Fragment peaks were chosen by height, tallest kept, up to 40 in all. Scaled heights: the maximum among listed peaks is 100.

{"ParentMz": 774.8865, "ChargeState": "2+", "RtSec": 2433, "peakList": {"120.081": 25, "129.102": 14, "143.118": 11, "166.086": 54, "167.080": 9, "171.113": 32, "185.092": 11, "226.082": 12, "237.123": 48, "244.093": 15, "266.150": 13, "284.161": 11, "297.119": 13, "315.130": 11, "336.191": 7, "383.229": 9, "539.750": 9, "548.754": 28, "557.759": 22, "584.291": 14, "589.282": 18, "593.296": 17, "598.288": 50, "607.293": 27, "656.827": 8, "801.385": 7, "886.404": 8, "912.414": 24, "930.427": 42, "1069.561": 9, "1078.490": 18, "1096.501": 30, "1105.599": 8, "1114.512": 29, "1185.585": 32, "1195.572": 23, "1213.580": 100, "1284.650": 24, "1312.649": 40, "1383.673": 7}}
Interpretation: ENAEGARTTPSVVAF
P(correct): 99%
Calculated mass: 1547.7580 Da
Error: +0.3 ppm
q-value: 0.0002
Protein's organism: Homo sapiens
Neutral mass: 1547.758 Da
Fragment annotation:
166.086  y1+
237.123  y2+
336.191  y3+
1105.599  y11+
244.093  b2+
315.130  b3+
930.427  b9+
1114.512  b11+
557.759  b11++
1213.580  b12+
607.293  b12++
1312.649  b13+
656.827  b13++
1383.673  b14+
226.082  b2-H2O+
297.119  b3-H2O+
912.414  b9-H2O+
1096.501  b11-H2O+
548.754  b11-H2O++
1195.572  b12-H2O+
598.288  b12-H2O++
1185.585  a12+
1284.650  a13+
143.118  int(VA-CO)
167.080  int(PS-H2O)
171.113  int(VA)
185.092  int(PS)
266.150  int(PSV-H2O)
284.161  int(PSV)
383.229  int(PSVV)
120.081  imm F

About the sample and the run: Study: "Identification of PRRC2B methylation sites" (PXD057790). Organism of origin: Homo sapiens. Experimental condition: strain: HEK 293T; extract: chymotrypsin digest. Enzymatic digestion was performed using chymotrypsin. Which instrument and fragmentation? Q Exactive and HCD.